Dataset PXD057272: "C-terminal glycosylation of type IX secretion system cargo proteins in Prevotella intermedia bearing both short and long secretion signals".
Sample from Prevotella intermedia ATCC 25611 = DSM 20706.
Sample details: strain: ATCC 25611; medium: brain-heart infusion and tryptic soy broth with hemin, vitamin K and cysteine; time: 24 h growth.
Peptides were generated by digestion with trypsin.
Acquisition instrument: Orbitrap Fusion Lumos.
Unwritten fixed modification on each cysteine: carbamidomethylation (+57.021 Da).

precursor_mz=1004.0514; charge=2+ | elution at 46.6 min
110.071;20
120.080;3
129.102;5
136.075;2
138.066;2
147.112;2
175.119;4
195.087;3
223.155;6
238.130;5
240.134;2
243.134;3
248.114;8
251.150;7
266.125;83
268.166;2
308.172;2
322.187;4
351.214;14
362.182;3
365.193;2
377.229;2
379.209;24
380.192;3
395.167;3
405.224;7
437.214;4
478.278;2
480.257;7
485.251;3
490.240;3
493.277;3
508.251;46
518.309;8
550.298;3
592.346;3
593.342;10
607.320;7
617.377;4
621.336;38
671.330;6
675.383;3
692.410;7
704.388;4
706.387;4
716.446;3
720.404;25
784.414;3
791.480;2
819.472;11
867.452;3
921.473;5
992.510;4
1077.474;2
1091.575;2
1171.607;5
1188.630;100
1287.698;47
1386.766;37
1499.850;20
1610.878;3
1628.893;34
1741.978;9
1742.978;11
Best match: AGHIELVVPVAHIWYFR
Match probability: 0.99
Alternative assignments: n/a
Calculated monoisotopic mass: 2006.0890 Da; Precursor mass error: -0.4 ppm; Backbone bonds with an ion: 14 of 16; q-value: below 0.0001; From protein: DNA-directed RNA polymerase subunit beta' (rpoC, A0A2G9IHY2); Location: 98-114; Species: Prevotella intermedia
Fragment ions: Imm-H at 110.07 | Imm-F at 120.08 | Imm-Y at 136.08 | y1 at 175.12 | int. GH at 195.09 | int. HI-CO at 223.16 | a3 at 238.13 | int. IE at 243.13 | b3-H2O at 248.11 | int. HI at 251.15 | b3 at 266.13 | int. PVA at 268.17 | int. GHI at 308.17 | y2 at 322.19 | a4 at 351.21 | int. HIE-H2O at 362.18 | b4 at 379.21 | int. HIE at 380.19 | int. PVAH at 405.22 | int. GHIE at 437.21 | a5 at 480.26 | y3 at 485.25 | b5-H2O at 490.24 | int. HIEL at 493.28 | b5 at 508.25 | int. PVAHI at 518.31 | a6 at 593.34 | b6 at 621.34 | y4 at 671.33 | a7 at 692.41 | int. PVAHIW at 704.39 | b7 at 720.40 | y5 at 784.41 | a8 at 791.48 | b8 at 819.47 | y6 at 921.47 | y7 at 992.51 | y8 at 1091.58 | y9-NH3 at 1171.61 | y9 at 1188.63 | y10 at 1287.70 | y11 at 1386.77 | y12 at 1499.85 | y13-H2O at 1610.88 | y13 at 1628.89 | y14 at 1741.98 | y14 isotope at 1742.98